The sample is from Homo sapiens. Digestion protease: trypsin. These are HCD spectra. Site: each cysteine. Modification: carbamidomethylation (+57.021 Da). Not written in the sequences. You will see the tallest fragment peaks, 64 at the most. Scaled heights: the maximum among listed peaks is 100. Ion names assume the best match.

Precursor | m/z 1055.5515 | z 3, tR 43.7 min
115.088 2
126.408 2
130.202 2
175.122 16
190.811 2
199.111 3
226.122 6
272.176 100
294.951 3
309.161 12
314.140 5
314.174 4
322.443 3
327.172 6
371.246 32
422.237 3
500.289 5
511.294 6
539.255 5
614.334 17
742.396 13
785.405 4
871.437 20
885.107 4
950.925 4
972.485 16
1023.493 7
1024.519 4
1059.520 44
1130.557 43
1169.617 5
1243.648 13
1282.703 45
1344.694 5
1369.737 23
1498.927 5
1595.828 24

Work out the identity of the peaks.
175.12 -> y1, 272.18 -> y2, 371.25 -> y3, 500.29 -> y4, 614.33 -> y5, 742.40 -> y6, 871.44 -> y7, 972.49 -> y8, 1059.52 -> y9, 1130.56 -> y10, 1243.65 -> y11, 1344.69 -> y12, 785.41 -> y14++, 226.12 -> int(PQ), 309.16 -> int(PQT-H2O), 314.14 -> int(SPE), 327.17 -> int(PQT), 511.29 -> int(PQTLA)

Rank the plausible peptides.
QAVVPLNKM[+15.9949]TAISPEPQTLASTEQNEVPR
Estimated probability: 0.99

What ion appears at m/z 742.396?
Peak m/z 742.396 -> y6: the last 6 residues (QNEVPR), charge 1+.

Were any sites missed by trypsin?
Missed after K8; count 1.